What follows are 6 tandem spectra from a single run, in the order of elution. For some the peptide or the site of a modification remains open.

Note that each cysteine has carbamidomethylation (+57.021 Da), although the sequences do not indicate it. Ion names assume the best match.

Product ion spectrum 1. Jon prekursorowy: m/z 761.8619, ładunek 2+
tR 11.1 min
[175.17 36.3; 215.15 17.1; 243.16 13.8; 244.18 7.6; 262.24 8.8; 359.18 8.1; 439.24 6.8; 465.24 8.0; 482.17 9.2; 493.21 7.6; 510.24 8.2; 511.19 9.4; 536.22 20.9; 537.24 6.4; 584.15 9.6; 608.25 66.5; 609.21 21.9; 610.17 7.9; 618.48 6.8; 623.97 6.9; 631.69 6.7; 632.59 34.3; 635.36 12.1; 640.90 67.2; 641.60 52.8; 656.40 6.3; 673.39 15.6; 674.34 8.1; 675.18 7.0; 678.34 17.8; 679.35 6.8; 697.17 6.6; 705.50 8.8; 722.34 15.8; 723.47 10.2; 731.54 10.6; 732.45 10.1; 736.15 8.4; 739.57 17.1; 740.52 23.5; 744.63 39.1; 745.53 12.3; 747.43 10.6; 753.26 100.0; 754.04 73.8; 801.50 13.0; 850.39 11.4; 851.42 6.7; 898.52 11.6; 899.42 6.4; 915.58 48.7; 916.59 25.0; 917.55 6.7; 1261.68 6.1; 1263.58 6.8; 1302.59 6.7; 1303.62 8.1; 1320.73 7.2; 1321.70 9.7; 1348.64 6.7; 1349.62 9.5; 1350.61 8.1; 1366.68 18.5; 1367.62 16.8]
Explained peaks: {"175.17": "y1", "215.15": "a2", "243.16": "b2", "262.24": "y2", "359.18": "y3-NH3", "584.15": "y10²⁺", "608.25": "b5", "609.21": "b5 13C", "640.90": "y11²⁺", "656.40": "y6-NH3", "673.39": "y6", "674.34": "y6 13C", "705.50": "y12²⁺", "722.34": "b6", "753.26": "prec-H2O²⁺", "801.50": "y7", "850.39": "b7", "851.42": "b7 13C", "898.52": "y8-NH3", "899.42": "y8-NH3 13C", "915.58": "y8", "916.59": "y8 13C", "1261.68": "b11", "1263.58": "y11-NH3", "1320.73": "a12", "1348.64": "b12"}
Sequence: LENNDNKPVTNSR with a sodium ion in place of a proton (+21.982 Da) (unlocalised)
How sure: probable, 90%

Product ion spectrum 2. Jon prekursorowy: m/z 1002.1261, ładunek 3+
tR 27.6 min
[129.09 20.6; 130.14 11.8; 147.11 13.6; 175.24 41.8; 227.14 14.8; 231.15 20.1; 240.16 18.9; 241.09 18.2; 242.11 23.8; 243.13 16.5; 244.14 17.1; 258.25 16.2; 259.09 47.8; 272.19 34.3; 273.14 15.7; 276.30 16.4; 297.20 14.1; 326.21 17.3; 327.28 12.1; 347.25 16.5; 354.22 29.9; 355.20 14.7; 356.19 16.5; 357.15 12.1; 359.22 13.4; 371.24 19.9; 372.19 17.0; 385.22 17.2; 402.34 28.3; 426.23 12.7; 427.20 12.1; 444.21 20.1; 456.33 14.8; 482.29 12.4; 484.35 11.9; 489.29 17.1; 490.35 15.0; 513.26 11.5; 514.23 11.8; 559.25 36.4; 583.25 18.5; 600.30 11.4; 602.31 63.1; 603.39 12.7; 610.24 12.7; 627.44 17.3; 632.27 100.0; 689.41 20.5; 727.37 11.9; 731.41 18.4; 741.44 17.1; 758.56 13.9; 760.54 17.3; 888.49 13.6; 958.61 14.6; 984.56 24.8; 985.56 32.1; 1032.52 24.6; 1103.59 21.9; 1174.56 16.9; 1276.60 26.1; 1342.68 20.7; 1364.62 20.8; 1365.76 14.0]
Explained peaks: {"129.09": "y1-H2O", "147.11": "y1", "231.15": "a2", "259.09": "b2", "276.30": "y2", "347.25": "y3", "354.22": "b3-H2O", "482.29": "b4-H2O", "602.31": "y6", "603.39": "y6 13C", "689.41": "y7", "760.54": "y8", "888.49": "y10", "1032.52": "y12", "1103.59": "y13", "1174.56": "y14", "1276.60": "b13", "1342.68": "y16"}
Sequence: EELQANGSAPAADKEEPAAAGSGAASPSAAEK and a sodium ion in place of a proton (+21.982 Da), position not fixed by the fragments
How sure: possible, 40%
Could also be: anything else, possible, 60%

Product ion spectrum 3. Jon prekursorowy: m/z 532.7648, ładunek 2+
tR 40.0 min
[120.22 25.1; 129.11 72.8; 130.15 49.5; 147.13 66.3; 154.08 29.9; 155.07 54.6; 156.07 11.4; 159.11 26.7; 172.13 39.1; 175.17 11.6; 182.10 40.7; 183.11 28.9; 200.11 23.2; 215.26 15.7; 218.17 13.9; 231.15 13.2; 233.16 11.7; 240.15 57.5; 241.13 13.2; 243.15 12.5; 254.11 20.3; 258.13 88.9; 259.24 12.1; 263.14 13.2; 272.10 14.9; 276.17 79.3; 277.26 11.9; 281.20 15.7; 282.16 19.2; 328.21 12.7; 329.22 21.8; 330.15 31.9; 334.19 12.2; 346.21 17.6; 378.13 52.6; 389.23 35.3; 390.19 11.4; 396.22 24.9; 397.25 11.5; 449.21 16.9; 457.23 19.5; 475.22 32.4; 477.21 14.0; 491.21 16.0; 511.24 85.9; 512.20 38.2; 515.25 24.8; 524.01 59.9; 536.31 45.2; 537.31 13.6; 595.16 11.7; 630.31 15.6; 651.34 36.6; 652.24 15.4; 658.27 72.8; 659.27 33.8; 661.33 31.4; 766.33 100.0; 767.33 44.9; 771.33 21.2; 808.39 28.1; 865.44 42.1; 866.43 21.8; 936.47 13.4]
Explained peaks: {"120.22": "imm. F", "129.11": "y1-H2O", "147.13": "y1", "172.13": "a2", "182.10": "b2-H2O", "200.11": "b2", "276.17": "y2", "281.20": "b3-H2O", "282.16": "b3-NH3", "389.23": "y3", "390.19": "y3 13C", "396.22": "b4-H2O", "511.24": "b5-H2O", "512.20": "b5-H2O 13C", "524.01": "prec-H2O²⁺", "536.31": "y4", "537.31": "y4 13C", "651.34": "y5", "652.24": "y5 13C", "658.27": "b6-H2O", "659.27": "b6-H2O 13C", "766.33": "y6", "767.33": "y6 13C", "771.33": "b7-H2O", "865.44": "y7", "866.43": "y7 13C", "936.47": "y8"}
Sequence: QAVDDFIEK
How sure: confident, 99%
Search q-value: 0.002
Species: Homo sapiens
Termini: one end was not made by the enzyme

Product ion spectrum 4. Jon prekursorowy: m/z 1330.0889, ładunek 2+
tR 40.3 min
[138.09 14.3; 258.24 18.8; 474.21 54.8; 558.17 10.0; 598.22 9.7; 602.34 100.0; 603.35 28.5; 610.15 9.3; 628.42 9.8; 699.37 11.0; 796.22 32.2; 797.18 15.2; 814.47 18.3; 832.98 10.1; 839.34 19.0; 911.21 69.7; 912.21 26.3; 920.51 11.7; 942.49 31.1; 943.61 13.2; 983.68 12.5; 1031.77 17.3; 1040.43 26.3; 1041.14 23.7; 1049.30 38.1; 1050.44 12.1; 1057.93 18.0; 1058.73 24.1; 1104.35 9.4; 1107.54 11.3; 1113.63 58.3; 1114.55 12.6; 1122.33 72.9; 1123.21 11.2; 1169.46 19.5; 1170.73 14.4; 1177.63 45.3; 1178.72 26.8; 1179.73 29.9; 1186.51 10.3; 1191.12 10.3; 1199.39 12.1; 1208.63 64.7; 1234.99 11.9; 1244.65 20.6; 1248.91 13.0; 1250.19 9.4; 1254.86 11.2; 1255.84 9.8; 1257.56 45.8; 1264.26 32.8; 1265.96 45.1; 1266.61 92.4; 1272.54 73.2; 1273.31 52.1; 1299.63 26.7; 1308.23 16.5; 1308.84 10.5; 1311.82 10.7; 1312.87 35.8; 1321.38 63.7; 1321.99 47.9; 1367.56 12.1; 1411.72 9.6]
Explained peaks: {"258.24": "y2-NH3", "628.42": "b6-H2O", "911.21": "b8", "912.21": "b8 13C", "920.51": "y9", "1057.93": "y19²⁺", "1122.33": "y20²⁺", "1177.63": "y11", "1178.72": "y11 13C", "1179.73": "y21²⁺", "1272.54": "y23²⁺", "1321.38": "prec-H2O²⁺", "1321.99": "prec-NH3²⁺"}
Sequence: DGEDQTQDTELVETRPAGDGTFQK with a sodium ion in place of a proton (+21.982 Da); the site is not settled
How sure: possible, 40%
Could also be: anything else, possible, 60%

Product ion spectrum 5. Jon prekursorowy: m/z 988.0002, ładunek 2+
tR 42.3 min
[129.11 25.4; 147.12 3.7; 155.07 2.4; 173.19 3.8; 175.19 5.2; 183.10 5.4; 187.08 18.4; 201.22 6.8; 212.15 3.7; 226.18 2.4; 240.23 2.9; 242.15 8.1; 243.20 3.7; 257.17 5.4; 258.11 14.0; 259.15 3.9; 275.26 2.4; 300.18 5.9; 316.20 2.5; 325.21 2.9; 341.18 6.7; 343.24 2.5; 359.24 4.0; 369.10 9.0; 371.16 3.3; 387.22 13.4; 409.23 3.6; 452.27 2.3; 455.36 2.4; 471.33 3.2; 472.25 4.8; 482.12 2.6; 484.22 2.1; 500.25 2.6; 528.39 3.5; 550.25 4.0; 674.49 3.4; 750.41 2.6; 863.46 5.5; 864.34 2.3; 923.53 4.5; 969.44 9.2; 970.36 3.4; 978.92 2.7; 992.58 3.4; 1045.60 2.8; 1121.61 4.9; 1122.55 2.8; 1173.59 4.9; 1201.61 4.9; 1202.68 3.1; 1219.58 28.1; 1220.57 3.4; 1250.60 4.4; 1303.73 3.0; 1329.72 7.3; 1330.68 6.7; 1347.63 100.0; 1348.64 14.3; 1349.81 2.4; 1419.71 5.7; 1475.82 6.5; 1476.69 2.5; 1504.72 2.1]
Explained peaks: -
Sequence: no peptide assigned

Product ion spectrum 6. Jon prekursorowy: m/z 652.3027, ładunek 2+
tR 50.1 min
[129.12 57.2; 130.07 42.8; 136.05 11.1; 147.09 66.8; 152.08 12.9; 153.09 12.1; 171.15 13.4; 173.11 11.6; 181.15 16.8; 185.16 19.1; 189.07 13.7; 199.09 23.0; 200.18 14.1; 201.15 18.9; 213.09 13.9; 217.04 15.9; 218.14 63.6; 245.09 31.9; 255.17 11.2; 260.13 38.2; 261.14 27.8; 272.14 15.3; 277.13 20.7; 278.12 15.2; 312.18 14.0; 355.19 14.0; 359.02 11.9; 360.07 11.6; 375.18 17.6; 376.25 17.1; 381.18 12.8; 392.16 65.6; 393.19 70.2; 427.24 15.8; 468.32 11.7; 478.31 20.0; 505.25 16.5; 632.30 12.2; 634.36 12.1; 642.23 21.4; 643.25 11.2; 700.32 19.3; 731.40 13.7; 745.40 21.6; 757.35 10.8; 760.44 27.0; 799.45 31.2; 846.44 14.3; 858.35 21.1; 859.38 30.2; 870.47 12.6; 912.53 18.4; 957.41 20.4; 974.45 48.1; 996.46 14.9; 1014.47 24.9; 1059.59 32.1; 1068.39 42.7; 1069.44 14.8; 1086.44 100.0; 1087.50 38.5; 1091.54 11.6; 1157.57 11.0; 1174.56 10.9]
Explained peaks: {"129.12": "y1-H2O", "136.05": "imm. Y", "147.09": "y1", "189.07": "a2", "199.09": "b2-H2O", "201.15": "y2-NH3", "217.04": "b2", "218.14": "y2", "312.18": "b3-H2O", "427.24": "b4-H2O", "760.44": "y6", "858.35": "b7", "859.38": "y7", "957.41": "y8-NH3", "974.45": "y8", "1068.39": "b9-H2O", "1069.44": "b9-H2O 13C", "1086.44": "b9", "1087.50": "y9", "1157.57": "b10 or y10-NH3", "1174.56": "y10"}
Sequence: ESLDVYELDAK, carrying a sodium ion in place of a proton (+21.982 Da) at an undetermined site
How sure: probable, 90%
Species: Homo sapiens

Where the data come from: Organism: Homo sapiens. Experimental condition: run type: fraction series; strain: HCCLM3; material: cultured cells; health: hepatocellular carcinoma; medium: DMEM with 10% fetal bovine serum; extract: whole-cell lysate tryptic peptides, high-pH reversed-phase fractionated; fraction: 1. Protease: trypsin. The peptide ions were fragmented by HCD; the mass spectrometer was Q Exactive HF. MS2 resolution: low (0.5 m/z tolerance).